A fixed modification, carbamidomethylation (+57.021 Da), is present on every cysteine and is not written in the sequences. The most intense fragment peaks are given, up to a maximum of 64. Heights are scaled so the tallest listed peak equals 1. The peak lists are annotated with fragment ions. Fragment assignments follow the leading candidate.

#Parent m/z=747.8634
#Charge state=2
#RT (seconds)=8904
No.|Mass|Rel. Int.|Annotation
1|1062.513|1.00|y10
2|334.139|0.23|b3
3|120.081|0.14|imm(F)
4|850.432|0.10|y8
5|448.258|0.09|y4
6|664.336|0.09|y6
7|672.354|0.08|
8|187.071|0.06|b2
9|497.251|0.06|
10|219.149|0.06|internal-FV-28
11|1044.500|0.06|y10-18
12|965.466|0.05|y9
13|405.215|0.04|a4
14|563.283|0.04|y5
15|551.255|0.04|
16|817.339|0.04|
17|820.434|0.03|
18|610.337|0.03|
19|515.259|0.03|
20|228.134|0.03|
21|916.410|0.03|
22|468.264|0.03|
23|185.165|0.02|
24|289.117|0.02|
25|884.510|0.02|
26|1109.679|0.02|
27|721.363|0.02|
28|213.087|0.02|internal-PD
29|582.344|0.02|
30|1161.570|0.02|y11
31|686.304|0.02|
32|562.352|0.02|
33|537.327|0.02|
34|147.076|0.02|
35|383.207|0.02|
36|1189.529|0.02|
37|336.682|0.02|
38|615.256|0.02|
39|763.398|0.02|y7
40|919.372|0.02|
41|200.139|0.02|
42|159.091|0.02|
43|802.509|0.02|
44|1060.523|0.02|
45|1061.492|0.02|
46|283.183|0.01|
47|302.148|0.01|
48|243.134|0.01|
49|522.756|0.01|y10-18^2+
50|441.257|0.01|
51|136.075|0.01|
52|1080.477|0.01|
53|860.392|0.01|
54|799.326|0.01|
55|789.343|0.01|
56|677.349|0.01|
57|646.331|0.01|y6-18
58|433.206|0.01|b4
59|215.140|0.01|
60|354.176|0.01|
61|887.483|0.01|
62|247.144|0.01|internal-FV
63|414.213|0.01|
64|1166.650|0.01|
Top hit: GEFVPDSVTN[Deamidated]AMVK (prob. 99%)
PTMs: deamidation on N10
Bonds covered: 9 of 13
Organism: Schaalia odontolytica
Residues the ladder does not order: G1-E2, A11-K14

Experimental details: The sample material stems from Schaalia odontolytica. Recorded for this sample: material: cell wall; medium: brain heart infusion (BHI) broth; time: 24 h growth; extract: mutanolysin-released cell wall proteins. The proteins were cleaved with trypsin. The spectra were recorded on Orbitrap Fusion.